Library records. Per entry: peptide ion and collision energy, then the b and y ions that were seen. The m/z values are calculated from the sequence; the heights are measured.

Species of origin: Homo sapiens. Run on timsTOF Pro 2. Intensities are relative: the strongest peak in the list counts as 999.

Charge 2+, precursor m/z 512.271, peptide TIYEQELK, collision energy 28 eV
389.24=371 <y_3>,
517.30=229 <y_4>,
635.30=376 <b_5>,
646.34=550 <y_5>,
764.35=302 <b_6>,
809.40=999 <y_6>,
922.49=156 <y_7>

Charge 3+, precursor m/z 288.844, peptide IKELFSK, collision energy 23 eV
371.23=626 <b_3>,
376.22=838 <y_6^2+>,
381.21=999 <y_3>,
494.30=525 <y_4>,
623.34=666 <y_5>,
631.38=353 <b_5>

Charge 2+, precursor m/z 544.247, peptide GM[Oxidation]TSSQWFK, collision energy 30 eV
306.11=588 <b_3>,
480.26=470 <y_3>,
608.23=300 <b_6>,
608.32=444 <y_4>,
695.35=418 <y_5>,
782.38=457 <y_6>,
794.31=522 <b_7>,
883.43=999 <y_7>,
941.38=274 <b_8>

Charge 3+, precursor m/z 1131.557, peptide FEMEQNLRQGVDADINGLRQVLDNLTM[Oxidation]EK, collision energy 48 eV
276.16=468 <y_2>,
423.19=398 <y_3>,
490.24=57 <y_8^2+>,
524.24=449 <y_4>,
751.37=999 <y_6>,
779.30=215 <b_6>,
866.39=303 <y_7>,
880.47=436 <y_15^2+>,
973.50=651 <y_17^2+>,
1233.57=63 <b_10>,
1321.65=386 <b_23^2+>,
1332.64=209 <b_11>,
1447.66=474 <b_12>

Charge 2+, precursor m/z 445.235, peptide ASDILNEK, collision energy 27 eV
274.10=380 <b_3>,
276.16=790 <y_2>,
387.19=485 <b_4>,
390.20=492 <y_3>,
503.28=992 <y_4>,
616.37=760 <y_5>,
731.39=999 <y_6>,
743.36=388 <b_7>,
818.43=745 <y_7>

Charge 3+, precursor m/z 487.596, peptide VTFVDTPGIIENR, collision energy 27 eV
289.16=371 <y_2>,
399.73=433 <y_7^2+>,
418.20=121 <y_3>,
531.29=999 <y_4>,
557.30=254 <y_10^2+>,
562.29=242 <b_5>,
644.37=382 <y_5>,
663.33=332 <b_6>,
701.39=406 <y_6>,
760.39=137 <b_7>,
798.45=297 <y_7>,
817.41=336 <b_8>,
899.49=152 <y_8>,
930.49=191 <b_9>,
1014.52=219 <y_9>,
1043.58=113 <b_10>,
1113.59=191 <y_10>

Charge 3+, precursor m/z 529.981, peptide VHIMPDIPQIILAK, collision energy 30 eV
237.13=579 <b_2>,
331.23=218 <y_3>,
350.22=999 <b_3>,
391.76=932 <y_7^2+>,
444.32=487 <y_4>,
481.26=848 <b_4>,
557.40=319 <y_5>,
685.46=420 <y_6>,
693.34=655 <b_6>,
782.51=714 <y_7>,
806.42=369 <b_7>,
1031.53=411 <b_9>,
1107.68=285 <y_10>

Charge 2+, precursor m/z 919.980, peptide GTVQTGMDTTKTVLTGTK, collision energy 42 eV
248.16=675 <y_2>,
305.18=416 <y_3>,
386.20=472 <b_4>,
406.23=527 <y_4>,
487.25=407 <b_5>,
519.31=805 <y_5>,
618.38=222 <y_6>,
675.31=435 <b_7>,
719.43=999 <y_7>,
847.52=500 <y_8>,
891.39=407 <b_9>,
992.44=305 <b_10>,
1049.62=185 <y_10>,
1120.53=287 <b_11>,
1164.65=204 <y_11>,
1295.69=518 <y_12>,
1320.65=389 <b_13>,
1352.71=102 <y_13>,
1433.73=296 <b_14>,
1453.76=370 <y_14>

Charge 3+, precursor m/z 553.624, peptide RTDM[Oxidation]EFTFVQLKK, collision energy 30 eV
275.21=573 <y_2>,
373.18=340 <b_3>,
381.75=553 <y_6^2+>,
388.29=280 <y_3>,
398.67=60 <b_6^2+>,
449.19=366 <b_7^2+>,
516.35=246 <y_4>,
520.22=320 <b_4>,
522.73=480 <b_8^2+>,
615.42=473 <y_5>,
649.26=539 <b_5>,
762.49=606 <y_6>,
796.33=60 <b_6>,
863.53=999 <y_7>,
897.38=320 <b_7>,
1010.60=353 <y_8>,
1044.45=340 <b_8>,
1139.65=73 <y_9>,
1143.51=60 <b_9>

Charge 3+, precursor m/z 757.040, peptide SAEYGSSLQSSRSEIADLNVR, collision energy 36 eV
274.19=999 <y_2>,
288.12=610 <b_3>,
501.31=353 <y_4>,
508.20=580 <b_5>,
586.82=375 <y_10^2+>,
595.24=250 <b_6>,
616.34=536 <y_5>,
627.29=66 <b_12^2+>,
630.34=382 <y_11^2+>,
673.85=852 <y_12^2+>,
682.27=507 <b_7>,
687.38=654 <y_6>,
737.88=558 <y_13^2+>,
794.43=353 <y_14^2+>,
795.35=404 <b_8>,
800.46=485 <y_7>,
837.94=448 <y_15^2+>,
881.46=521 <y_16^2+>,
909.97=881 <y_17^2+>,
991.50=573 <y_18^2+>,
1016.54=338 <y_9>,
1048.00=595 <b_20^2+>,
1056.02=735 <y_19^2+>,
1474.76=66 <y_13>

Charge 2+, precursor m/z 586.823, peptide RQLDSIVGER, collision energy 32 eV
361.18=315 <y_3>,
398.25=231 <b_3>,
460.25=155 <y_4>,
513.28=690 <b_4>,
573.34=129 <y_5>,
600.31=359 <b_5>,
660.37=999 <y_6>,
713.39=246 <b_6>,
775.39=218 <y_7>,
812.46=202 <b_7>,
869.48=212 <b_8>,
888.48=168 <y_8>,
998.53=249 <b_9>,
1016.54=189 <y_9>

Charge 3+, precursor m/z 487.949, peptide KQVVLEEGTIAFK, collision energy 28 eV
257.16=261 <b_2>,
294.18=266 <y_2>,
349.22=433 <b_6^2+>,
356.23=516 <b_3>,
365.22=999 <y_3>,
413.74=427 <b_7^2+>,
447.73=322 <y_8^2+>,
455.30=710 <b_4>,
478.30=588 <y_4>,
492.77=333 <b_9^2+>,
568.38=572 <b_5>,
579.35=261 <y_5>,
636.37=577 <y_6>,
658.37=361 <b_12^2+>,
697.42=383 <b_6>,
765.41=350 <y_7>,
883.49=339 <b_8>,
894.46=644 <y_8>,
984.54=644 <b_9>,
1007.54=250 <y_9>,
1097.62=128 <b_10>

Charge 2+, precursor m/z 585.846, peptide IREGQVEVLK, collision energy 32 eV
260.20=297 <y_2>,
270.19=388 <b_2>,
359.27=279 <y_3>,
456.26=460 <b_4>,
584.32=454 <b_5>,
683.38=805 <b_6>,
772.46=339 <y_7>,
812.43=999 <b_7>,
901.50=333 <y_8>,
911.49=702 <b_8>,
1024.58=394 <b_9>

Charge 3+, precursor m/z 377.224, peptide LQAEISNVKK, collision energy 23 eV
275.21=471 <y_2>,
374.28=634 <y_3>,
488.32=406 <y_4>,
508.79=999 <y_9^2+>,
555.31=252 <b_5>,
575.35=869 <y_5>,
688.44=544 <y_6>,
817.48=487 <y_7>,
888.51=560 <y_8>